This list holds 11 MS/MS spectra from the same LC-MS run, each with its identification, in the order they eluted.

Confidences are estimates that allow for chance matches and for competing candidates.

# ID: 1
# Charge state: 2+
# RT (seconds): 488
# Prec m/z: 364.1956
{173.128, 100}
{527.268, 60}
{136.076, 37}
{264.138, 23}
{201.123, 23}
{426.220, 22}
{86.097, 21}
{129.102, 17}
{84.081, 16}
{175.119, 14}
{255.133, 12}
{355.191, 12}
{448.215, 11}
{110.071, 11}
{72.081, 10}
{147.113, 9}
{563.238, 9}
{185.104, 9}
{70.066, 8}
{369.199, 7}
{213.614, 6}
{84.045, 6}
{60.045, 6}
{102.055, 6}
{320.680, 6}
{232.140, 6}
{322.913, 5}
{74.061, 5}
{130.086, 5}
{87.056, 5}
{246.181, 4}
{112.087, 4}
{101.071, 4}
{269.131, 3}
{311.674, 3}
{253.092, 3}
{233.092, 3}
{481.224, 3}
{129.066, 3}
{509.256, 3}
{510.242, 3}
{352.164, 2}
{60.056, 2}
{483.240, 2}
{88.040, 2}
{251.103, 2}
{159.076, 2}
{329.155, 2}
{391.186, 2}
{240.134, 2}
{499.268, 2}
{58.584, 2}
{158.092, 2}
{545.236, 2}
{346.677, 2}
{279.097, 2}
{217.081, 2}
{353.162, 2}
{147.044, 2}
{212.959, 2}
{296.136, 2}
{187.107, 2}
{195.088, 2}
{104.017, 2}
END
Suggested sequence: SLTGHGR - 99%
Chemical formula: C29H50N12O10
Annotation: 175.12 (y1); 232.14 (y2); 369.20 (y3); 426.22 (y4); 213.61 (y4++); 527.27 (y5); 264.14 (y5++); 320.68 (y6++); 201.12 (b2); 158.09 (y1-NH3); 509.26 (y5-H2O); 510.24 (y5-NH3); 255.13 (y5-H2O++); 311.67 (y6-H2O++); 60.05 (a1); 173.13 (a2); 355.19 (parent-H2O++); 159.08 (internal TG); 195.09 (internal GH); 296.14 (internal TGH); 74.06 (T immonium); 86.10 (L/I immonium); 110.07 (H immonium); 112.09 (R-NH3 immonium)

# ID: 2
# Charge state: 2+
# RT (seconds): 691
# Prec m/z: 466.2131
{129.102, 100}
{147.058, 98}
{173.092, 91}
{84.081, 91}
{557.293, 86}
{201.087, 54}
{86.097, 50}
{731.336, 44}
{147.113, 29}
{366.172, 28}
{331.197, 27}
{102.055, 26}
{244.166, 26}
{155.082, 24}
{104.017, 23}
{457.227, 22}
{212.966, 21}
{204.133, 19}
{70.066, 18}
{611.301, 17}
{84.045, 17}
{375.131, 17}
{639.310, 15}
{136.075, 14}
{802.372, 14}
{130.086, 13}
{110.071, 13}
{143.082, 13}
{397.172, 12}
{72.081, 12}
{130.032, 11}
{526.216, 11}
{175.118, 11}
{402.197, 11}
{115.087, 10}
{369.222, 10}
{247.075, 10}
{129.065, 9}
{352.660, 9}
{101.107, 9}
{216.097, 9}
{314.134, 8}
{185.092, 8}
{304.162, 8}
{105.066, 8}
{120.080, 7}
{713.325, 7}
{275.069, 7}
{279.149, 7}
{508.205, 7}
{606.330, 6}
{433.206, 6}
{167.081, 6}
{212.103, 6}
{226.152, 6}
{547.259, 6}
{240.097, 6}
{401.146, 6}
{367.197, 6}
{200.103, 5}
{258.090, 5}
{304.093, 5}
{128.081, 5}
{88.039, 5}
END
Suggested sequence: AEC[+71.0371]PESPK - 99%
Chemical formula: C38H62N10O15S
Annotation: 147.11 (y1); 244.17 (y2); 331.20 (y3); 557.29 (y5); 279.15 (y5++); 731.34 (y6); 366.17 (y6++); 201.09 (b2); 375.13 (b3); 129.10 (y1-H2O); 130.09 (y1-NH3); 226.15 (y2-H2O); 713.33 (y6-H2O); 173.09 (a2); 314.13 (internal PES); 401.15 (internal EC[+71.0371]P); 70.07 (P immonium); 84.05 (E-H2O immonium); 84.08 (K-NH3 immonium); 101.11 (K immonium); 102.06 (E immonium)

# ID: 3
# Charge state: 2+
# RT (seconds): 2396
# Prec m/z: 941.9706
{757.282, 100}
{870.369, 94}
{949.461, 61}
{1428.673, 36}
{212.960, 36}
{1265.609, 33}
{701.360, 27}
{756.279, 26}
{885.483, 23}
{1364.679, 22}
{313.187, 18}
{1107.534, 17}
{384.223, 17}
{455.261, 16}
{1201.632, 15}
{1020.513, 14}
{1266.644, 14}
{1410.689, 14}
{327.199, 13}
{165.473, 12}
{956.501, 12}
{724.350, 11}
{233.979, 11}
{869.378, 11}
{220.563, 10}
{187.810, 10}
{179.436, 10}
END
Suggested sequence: ALQAAYGTSAPSM[+15.9949]TSAALR - 90%
Chemical formula: C79H131N23O28S
Annotation: 949.46 (y9); 1020.51 (y10); 1107.53 (y11); 1265.61 (y13); 1428.67 (y14); 313.19 (b3); 384.22 (b4); 455.26 (b5); 1364.68 (y14-CH4SO)

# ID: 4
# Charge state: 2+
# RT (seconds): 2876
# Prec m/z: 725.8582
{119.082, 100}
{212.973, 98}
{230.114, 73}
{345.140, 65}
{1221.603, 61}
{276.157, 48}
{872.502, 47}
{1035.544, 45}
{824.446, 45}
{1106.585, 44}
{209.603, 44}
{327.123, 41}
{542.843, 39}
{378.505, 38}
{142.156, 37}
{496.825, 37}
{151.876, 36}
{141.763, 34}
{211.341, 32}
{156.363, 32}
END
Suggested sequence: TQDAM[+15.9949]EASLLVEK - 90%
Chemical formula: C60H103N15O24S
Annotation: 276.16 (y2); 1035.54 (y9); 1106.59 (y10); 1221.60 (y11); 230.11 (b2); 345.14 (b3)

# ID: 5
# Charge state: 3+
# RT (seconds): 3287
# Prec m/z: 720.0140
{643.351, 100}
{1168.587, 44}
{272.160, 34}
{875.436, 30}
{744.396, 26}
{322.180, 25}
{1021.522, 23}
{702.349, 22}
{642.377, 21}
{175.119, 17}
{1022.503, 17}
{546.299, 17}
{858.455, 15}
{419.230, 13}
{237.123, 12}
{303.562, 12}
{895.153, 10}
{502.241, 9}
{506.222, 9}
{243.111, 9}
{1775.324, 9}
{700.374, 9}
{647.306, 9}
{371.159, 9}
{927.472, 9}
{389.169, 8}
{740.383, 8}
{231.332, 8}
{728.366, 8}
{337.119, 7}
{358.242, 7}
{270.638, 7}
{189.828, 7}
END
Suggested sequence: ATSEIYQNQTFMTPGSNLR - 90%
Chemical formula: C92H144N26O32S
Annotation: 175.12 (y1); 546.30 (y5); 643.35 (y6); 322.18 (y6++); 744.40 (y7); 875.44 (y8); 1022.50 (y9); 389.17 (b4); 502.24 (b5); 371.16 (b4-H2O); 647.31 (b6-H2O); 243.11 (internal QN)

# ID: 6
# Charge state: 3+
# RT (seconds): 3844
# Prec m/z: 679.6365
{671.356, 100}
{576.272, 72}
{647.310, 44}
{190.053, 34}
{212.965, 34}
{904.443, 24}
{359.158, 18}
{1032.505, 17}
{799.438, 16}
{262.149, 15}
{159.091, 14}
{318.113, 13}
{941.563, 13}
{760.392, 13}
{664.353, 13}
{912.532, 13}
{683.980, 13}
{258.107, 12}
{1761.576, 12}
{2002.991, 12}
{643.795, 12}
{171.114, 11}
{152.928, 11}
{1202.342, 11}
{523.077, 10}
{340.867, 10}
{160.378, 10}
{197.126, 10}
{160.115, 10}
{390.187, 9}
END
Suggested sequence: [+42.0106]-M[+15.9949]QETGWDVGAGSLAGGAESR - 90%
Chemical formula: C83H129N25O33S
Annotation: 262.15 (y2); 576.27 (y6); 647.31 (y7); 760.39 (y8); 904.44 (y10); 1032.51 (y12); 190.05 (b1); 318.11 (b2); 258.11 (internal QE); 359.16 (internal QET); 159.09 (W immonium)

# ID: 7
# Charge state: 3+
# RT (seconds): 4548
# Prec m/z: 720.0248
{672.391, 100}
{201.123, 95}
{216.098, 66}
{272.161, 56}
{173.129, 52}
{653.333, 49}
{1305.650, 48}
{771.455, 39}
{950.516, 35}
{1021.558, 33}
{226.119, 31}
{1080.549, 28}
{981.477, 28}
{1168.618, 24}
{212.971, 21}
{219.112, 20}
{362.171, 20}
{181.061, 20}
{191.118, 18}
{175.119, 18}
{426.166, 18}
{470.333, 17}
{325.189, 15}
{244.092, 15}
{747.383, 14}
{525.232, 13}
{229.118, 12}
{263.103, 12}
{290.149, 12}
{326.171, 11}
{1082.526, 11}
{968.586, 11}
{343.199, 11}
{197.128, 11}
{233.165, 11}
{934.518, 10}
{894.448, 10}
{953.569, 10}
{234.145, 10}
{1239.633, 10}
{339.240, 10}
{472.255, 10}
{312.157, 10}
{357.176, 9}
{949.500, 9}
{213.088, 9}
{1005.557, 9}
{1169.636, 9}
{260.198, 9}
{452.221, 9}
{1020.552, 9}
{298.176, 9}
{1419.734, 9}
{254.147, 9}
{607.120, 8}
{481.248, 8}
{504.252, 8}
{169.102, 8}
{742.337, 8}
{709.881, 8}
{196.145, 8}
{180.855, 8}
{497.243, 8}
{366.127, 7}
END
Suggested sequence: SQYDFVLPQVSFTAAGYHK - 90%
Chemical formula: C101H144N24O29
Annotation: 504.25 (y4); 747.38 (y7); 894.45 (y8); 981.48 (y9); 1080.55 (y10); 1305.65 (y12); 653.33 (y12++); 709.88 (y13++); 216.10 (b2); 325.19 (internal PQV); 362.17 (internal DFV); 426.17 (internal YDF); 525.23 (internal YDFV)

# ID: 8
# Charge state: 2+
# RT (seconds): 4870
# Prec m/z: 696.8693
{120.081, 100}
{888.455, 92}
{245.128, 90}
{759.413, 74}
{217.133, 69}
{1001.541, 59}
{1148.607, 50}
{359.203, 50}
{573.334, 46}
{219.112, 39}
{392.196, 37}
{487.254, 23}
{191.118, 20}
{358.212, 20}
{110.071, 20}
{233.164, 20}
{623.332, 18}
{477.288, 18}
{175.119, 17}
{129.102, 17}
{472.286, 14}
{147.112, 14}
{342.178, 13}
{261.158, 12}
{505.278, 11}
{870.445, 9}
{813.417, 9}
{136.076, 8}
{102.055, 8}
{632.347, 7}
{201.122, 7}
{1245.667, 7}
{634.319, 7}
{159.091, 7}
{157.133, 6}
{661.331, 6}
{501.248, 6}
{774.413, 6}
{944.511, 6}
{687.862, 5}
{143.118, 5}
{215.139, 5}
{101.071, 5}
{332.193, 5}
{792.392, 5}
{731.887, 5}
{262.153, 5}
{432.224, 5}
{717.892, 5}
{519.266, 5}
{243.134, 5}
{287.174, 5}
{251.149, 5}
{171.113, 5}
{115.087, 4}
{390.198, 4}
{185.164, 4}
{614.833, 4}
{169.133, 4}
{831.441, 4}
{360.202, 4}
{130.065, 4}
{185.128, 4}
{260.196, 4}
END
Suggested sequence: FPFIEWTIPSR - 99%
Chemical formula: C69H97N15O16
Annotation: 175.12 (y1); 262.15 (y2); 359.20 (y3); 472.29 (y4); 573.33 (y5); 287.17 (y5++); 759.41 (y6); 888.46 (y7); 1001.54 (y8); 1148.61 (y9); 1245.67 (y10); 623.33 (y10++); 245.13 (b2); 392.20 (b3); 505.28 (b4); 634.32 (b5); 342.18 (y3-NH3); 870.45 (y7-H2O); 217.13 (a2); 477.29 (a4); 687.86 (parent-H2O++); 215.14 (internal TI); 233.16 (internal FI-CO); 243.13 (internal IE); 261.16 (internal FI); 358.21 (internal PFI); 487.25 (internal PFIE); 102.06 (E immonium); 120.08 (F immonium); 159.09 (W immonium)

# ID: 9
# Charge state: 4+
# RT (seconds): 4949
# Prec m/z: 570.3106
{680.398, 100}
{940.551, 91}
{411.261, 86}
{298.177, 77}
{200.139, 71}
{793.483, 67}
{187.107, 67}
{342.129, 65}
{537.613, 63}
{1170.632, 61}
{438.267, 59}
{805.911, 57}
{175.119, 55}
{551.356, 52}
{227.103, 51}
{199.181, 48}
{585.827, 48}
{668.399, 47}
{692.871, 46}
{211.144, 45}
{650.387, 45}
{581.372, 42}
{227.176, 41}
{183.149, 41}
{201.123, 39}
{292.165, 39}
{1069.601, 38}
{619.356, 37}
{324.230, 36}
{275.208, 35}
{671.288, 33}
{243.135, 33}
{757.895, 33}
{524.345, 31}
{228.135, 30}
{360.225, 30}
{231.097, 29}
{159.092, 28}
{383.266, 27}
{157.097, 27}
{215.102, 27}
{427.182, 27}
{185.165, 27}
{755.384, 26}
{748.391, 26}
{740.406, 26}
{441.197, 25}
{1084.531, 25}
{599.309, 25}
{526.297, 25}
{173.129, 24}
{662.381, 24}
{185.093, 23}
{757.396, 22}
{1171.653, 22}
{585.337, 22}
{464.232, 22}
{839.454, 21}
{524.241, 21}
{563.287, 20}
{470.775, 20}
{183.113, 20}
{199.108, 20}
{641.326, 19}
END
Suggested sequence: SPIILGSPEDVTEFLEIYKK - 99%
Chemical formula: C106H168N22O33
Annotation: 275.21 (y2); 438.27 (y3); 551.36 (y4); 680.40 (y5); 793.48 (y6); 940.55 (y7); 470.78 (y7++); 1069.60 (y8); 1170.63 (y9); 585.83 (y9++); 692.87 (y11++); 757.40 (y12++); 805.91 (y13++); 537.61 (y13+++); 185.09 (b2); 298.18 (b3); 411.26 (b4); 524.35 (b5); 581.37 (b6); 668.40 (b7); 662.38 (y5-H2O); 526.30 (y8-H2O++); 748.39 (y12-H2O++); 650.39 (b7-H2O); 157.10 (a2); 383.27 (a4); 173.13 (internal VT-CO); 183.11 (internal VT-H2O); 183.15 (internal PI-CO); 187.11 (internal DV-CO); 199.11 (internal PE-CO); 199.18 (internal II-CO); 201.12 (internal VT); 211.14 (internal PI); 215.10 (internal DV); 227.10 (internal PE); 227.18 (internal II); 231.10 (internal TE); 243.14 (internal LE); 292.17 (internal YK); 324.23 (internal PII); 342.13 (internal PED); 441.20 (internal PEDV); 671.29 (internal PEDVTE); 757.90 (y12++ iso1)

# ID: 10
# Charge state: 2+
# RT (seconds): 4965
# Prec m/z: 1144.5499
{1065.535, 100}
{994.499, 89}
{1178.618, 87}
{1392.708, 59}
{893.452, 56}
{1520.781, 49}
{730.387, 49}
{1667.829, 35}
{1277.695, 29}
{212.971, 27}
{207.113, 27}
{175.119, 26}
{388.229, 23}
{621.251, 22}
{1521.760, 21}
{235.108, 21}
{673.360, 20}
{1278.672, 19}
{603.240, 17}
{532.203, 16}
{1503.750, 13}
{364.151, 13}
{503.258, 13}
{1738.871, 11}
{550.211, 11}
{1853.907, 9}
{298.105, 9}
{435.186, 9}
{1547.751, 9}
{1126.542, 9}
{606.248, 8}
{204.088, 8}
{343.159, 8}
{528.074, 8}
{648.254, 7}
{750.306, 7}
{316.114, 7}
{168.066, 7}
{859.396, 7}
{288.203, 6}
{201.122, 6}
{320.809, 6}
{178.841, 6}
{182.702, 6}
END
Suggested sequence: SFEADAFQDVLATYGGLDNVR - 99%
Chemical formula: C101H150N26O35
Annotation: 175.12 (y1); 388.23 (y3); 503.26 (y4); 673.36 (y6); 730.39 (y7); 893.45 (y8); 994.50 (y9); 1065.54 (y10); 1178.62 (y11); 1277.70 (y12); 1392.71 (y13); 1520.78 (y14); 1667.83 (y15); 1738.87 (y16); 1853.91 (y17); 235.11 (b2); 364.15 (b3); 435.19 (b4); 550.21 (b5); 621.25 (b6); 1503.75 (y14-NH3); 532.20 (b5-H2O); 603.24 (b6-H2O); 750.31 (b7-H2O); 207.11 (a2); 298.11 (internal EAD-H2O); 316.11 (internal EAD); 343.16 (internal QDV)

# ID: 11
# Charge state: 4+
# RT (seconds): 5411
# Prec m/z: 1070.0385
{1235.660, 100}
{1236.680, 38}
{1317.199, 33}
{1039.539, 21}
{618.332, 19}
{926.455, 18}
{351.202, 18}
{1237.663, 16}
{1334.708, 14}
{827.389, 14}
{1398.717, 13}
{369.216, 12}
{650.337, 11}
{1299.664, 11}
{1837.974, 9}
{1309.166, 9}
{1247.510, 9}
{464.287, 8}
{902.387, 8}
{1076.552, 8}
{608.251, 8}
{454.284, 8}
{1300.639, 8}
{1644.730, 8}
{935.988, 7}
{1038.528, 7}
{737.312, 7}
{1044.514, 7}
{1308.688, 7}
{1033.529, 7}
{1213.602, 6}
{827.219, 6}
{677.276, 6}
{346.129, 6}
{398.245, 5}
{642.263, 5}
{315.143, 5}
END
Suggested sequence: LDYSEFFTEDVGQLPGLTIWQIENFVPVLVEEDLHGK - 90%
Chemical formula: C199H294N44O61
Annotation: 454.28 (y4); 827.39 (y7); 926.46 (y8); 1039.54 (y9); 1235.66 (y11); 618.33 (y11++); 1334.71 (y12); 1837.97 (y16); 1076.55 (y18++); 1317.20 (y23++); 608.25 (b5); 902.39 (b7); 1247.51 (b10); 1644.73 (b14); 1308.69 (y23-NH3++); 737.31 (b6-H2O); 315.14 (internal WQ)

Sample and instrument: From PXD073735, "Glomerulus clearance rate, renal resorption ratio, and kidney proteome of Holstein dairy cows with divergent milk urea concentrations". The analysed material came from Bos taurus. Experimental condition: strain: German Holstein; material: kidney cortex and medulla; medium: total mixed ration, 15% crude protein. Digested with trypsin. Analysis was carried out on Q Exactive HF.